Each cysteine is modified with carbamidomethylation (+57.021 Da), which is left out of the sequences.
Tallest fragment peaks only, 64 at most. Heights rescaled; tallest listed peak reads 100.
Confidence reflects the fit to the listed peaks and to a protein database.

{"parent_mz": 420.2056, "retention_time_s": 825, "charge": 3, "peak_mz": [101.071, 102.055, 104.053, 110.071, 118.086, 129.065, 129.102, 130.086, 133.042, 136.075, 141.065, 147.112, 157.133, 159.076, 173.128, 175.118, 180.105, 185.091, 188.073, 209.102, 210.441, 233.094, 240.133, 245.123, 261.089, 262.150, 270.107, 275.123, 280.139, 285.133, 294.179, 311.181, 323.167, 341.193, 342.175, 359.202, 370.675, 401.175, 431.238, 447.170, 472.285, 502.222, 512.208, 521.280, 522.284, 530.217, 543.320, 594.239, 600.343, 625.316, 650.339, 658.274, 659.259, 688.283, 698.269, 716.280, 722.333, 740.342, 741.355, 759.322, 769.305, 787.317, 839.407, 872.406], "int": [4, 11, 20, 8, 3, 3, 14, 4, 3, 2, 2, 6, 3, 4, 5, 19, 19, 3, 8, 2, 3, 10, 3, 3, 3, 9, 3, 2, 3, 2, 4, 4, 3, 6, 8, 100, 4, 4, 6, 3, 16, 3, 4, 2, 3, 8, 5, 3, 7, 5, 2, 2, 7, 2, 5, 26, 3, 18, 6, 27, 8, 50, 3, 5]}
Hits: {"ERDEEGALPSR": 0.99}
Mods: none
Elemental formula: C50H83N17O21
Error: +0.0 ppm
Backbone bonds with an ion: 8 of 10
Source protein: Uncharacterized protein LOC116287130 isoform X1 (LOC116287130, A0A6P8HAV6)
Precursor neutral mass: 1257.595 Da
Order taken from the database: E1-D3
Peak identities: 101.071: int(GA-CO); 102.055: a1; 129.065: int(GA); 175.118: y1; 180.105: y3 2+; 185.091: int(PS); 245.123: y2-NH3; 262.150: y2; 341.193: y3-H2O; 342.175: y3-NH3; 359.202: y3; 401.175: b3; 472.285: y4; 502.222: a4; 512.208: b4-H2O; 530.217: b4; 543.320: y5; 600.343: y6; 659.259: b5; 688.283: a6; 698.269: b6-H2O; 716.280: b6; 759.322: a7; 769.305: b7-H2O; 787.317: b7

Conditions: Species sampled: Actinia fragacea. Conditions of this sample: extract: SDT buffer protein extract, trypsin digest. Protease: trypsin. Measured on Q Exactive HF.